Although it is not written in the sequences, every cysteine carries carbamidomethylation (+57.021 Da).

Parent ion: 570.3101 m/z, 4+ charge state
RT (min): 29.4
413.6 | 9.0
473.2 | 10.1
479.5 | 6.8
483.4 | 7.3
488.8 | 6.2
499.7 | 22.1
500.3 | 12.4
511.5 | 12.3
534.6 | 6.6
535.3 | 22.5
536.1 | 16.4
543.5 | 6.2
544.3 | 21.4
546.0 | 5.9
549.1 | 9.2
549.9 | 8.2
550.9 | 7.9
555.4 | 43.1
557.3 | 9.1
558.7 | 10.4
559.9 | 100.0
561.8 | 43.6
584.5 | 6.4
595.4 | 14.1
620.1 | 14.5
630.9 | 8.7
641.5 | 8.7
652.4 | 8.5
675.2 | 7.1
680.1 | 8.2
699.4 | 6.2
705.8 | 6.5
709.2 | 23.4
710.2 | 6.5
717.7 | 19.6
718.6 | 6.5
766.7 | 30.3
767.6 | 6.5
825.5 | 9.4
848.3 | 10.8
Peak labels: no ion series assigned
First choice: not identified

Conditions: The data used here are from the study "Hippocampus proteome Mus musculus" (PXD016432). This one is from Mus musculus. Proteolysis: trypsin. Tandem mass spectra were obtained on Orbitrap Fusion ETD by means of CID fragmentation. Fragment tolerance: 0.5 m/z.